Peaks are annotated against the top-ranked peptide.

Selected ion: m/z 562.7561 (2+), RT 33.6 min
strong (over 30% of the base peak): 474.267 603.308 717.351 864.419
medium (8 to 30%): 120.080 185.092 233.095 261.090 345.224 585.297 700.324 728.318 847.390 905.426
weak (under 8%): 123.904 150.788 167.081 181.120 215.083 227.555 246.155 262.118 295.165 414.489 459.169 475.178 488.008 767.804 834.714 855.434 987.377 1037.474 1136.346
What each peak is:
imm(F) 120.080
a2 233.095
y2 246.155
b2 261.090
internal FN 262.118
y3 345.224
y4 474.267
y5-18 585.297
y5 603.308
y6-17 700.324
y6 717.351
y7-17 847.390
y7 864.419
What it could be:
  EMFNEEVAR (confidence 99%)
Mods: none
Elemental formula: C47H73N13O17S
Theoretical neutral mass: 1123.4968 Da
Bonds covered: 6 of 8
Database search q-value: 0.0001
Precursor neutral mass: 1123.498 Da
Residues whose order the peaks leave open: E1-M2, A8-R9

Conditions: The sample was sourced from Staphylococcus aureus. The peptides come from proteins digested with trypsin. Run on Q Exactive.